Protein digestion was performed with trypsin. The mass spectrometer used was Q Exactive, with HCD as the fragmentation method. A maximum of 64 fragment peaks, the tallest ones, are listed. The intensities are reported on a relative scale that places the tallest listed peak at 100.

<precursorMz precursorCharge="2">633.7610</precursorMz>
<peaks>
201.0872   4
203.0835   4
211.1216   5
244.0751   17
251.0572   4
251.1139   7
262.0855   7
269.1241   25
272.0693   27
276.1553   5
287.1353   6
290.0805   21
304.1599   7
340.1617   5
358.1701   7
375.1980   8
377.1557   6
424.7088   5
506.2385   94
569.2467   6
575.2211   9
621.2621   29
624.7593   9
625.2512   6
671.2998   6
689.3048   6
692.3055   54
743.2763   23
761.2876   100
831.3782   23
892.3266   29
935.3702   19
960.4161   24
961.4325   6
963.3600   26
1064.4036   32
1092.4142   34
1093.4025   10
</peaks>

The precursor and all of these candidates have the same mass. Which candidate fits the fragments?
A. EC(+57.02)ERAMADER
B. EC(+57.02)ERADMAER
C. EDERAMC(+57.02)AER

B, that is, EC(+57.02)ERADMAER.

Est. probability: 90%
Fragment annotation: int(AE) (201.0872); int(MA) (203.0835); a2+ (262.0855); b2-H2O+ (272.0693); y2-NH3+ (287.1353); b2+ (290.0805); y2+ (304.1599); y3-NH3+ (358.1701); y3+ (375.1980); y7++ (424.7088); y4+ (506.2385); y9++ (569.2467); b4+ (575.2211); y5+ (621.2621); prec-H2O++ (624.7593); prec-NH3++ (625.2512); y6+ (692.3055); b6-H2O+ (743.2763); b6+ (761.2876); y7-NH3+ (831.3782); b7+ (892.3266); a8+ (935.3702); y8-NH3+ (960.4161); b8+ (963.3600); b9+ (1092.4142)